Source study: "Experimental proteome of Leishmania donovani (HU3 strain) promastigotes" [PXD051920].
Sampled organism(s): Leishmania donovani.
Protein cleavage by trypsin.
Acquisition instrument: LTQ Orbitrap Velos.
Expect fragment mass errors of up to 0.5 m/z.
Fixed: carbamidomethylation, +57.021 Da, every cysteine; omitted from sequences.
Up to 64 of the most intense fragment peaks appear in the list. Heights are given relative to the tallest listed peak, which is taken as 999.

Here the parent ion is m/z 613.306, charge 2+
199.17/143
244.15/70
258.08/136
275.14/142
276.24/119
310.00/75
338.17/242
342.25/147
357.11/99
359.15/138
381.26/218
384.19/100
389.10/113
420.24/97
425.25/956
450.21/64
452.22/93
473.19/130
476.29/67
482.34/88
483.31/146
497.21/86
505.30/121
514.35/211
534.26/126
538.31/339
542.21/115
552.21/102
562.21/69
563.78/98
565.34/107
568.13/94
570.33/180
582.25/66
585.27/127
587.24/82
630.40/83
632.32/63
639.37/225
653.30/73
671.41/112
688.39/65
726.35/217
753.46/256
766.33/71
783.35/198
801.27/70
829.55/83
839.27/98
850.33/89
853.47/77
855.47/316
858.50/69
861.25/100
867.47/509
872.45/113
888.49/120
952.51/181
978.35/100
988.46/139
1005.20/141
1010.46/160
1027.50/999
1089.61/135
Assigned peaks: [(199.17, "b2"), (338.17, "y2"), (359.15, "b3"), (425.25, "y3"), (473.19, "b4"), (514.35, "y8^2+"), (538.31, "y4"), (563.78, "y9^2+"), (570.33, "b5-NH3"), (587.24, "b5"), (639.37, "y5"), (688.39, "b6"), (753.46, "y6"), (783.35, "b7-H2O"), (801.27, "b7"), (867.47, "y7"), (888.49, "b8"), (1010.46, "y8-NH3"), (1027.50, "y8")]
Leading candidate: VVCNNTLSYR
Probability correct: 0.99
Modifications: only the fixed ones
Calculated mass: 1224.5921 Da
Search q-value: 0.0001
Protein match: ATP synthase (E/31 kDa) subunit family protein (CGC20_28355, A0A3S7XB56)
Residues: 184-193